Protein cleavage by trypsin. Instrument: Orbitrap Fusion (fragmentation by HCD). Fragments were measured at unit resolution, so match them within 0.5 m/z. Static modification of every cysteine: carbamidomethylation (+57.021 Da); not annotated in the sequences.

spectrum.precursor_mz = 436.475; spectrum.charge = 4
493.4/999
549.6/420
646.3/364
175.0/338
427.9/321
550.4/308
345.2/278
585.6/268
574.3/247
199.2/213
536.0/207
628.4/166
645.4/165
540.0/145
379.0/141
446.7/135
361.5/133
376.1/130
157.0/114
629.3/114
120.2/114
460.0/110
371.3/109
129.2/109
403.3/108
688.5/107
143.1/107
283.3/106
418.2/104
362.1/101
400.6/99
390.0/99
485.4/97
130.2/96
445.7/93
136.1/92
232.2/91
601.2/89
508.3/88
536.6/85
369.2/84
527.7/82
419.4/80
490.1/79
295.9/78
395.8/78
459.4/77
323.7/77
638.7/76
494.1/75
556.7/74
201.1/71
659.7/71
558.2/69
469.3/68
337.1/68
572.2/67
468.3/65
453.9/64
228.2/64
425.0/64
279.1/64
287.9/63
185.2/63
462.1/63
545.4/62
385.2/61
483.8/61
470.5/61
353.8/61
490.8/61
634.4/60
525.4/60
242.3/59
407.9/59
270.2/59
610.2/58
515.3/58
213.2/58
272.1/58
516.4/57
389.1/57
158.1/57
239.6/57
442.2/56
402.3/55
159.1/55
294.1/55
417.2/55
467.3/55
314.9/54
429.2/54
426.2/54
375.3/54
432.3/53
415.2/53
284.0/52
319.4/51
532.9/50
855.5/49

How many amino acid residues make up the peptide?
Residue count: 15.

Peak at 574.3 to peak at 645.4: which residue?
gap=71.1; residue=alanine (A); residue mass=71.0

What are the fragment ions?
{"y1 +R": 175.0, "y3 +GI": 345.2, "y5 +ND": 574.3, "y6 +A": 645.4, "b2 +RD": 272.1, "b8^2+": 493.4, "b9^2+ +L": 549.6, "y1-H2O": 157.0, "a1": 129.2}

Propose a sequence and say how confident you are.
1. RDERAEDILANDGIR, almost certain, 99%

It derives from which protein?
Hsp70 family protein (KEC54_01130, A0AAX3WI03), residues 199 to 213 (not unique: other genes encoding it, 2).